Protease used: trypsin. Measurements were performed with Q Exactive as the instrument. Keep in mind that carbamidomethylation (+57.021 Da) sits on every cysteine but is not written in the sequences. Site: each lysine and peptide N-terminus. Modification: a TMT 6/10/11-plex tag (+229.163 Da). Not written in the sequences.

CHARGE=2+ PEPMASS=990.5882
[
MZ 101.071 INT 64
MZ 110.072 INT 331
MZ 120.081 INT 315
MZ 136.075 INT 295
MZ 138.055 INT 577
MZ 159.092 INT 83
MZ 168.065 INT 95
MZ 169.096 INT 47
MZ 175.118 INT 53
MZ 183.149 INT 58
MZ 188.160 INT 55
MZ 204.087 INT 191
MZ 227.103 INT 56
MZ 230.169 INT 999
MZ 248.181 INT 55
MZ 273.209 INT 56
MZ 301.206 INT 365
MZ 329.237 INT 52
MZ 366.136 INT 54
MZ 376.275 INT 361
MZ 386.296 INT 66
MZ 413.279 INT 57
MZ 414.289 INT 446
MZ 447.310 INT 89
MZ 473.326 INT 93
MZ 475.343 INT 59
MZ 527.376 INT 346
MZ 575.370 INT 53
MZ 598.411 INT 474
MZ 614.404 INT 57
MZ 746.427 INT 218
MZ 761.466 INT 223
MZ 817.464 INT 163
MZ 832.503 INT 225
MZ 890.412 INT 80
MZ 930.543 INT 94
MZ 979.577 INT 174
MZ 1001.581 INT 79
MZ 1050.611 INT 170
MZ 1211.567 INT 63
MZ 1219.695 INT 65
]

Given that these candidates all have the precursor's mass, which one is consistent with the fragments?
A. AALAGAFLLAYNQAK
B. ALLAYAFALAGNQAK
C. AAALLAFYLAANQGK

B
A count of matched b and y ions gives 4 for A, 16 for B and 6 for C.

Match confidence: 0.99
Peak annotations: 101.071 (Q immonium) | 120.081 (F immonium) | 136.075 (Y immonium) | 230.169 (whole tag) | 273.209 (a1) | 301.206 (b1) | 376.275 (y1) | 386.296 (a2) | 414.289 (b2) | 447.310 (y2) | 527.376 (b3) | 575.370 (y3) | 598.411 (b4) | 746.427 (y5) | 761.466 (b5) | 817.464 (y6) | 832.503 (b6) | 930.543 (y7) | 979.577 (b7) | 1001.581 (y8) | 1050.611 (b8) | 1219.695 (y10)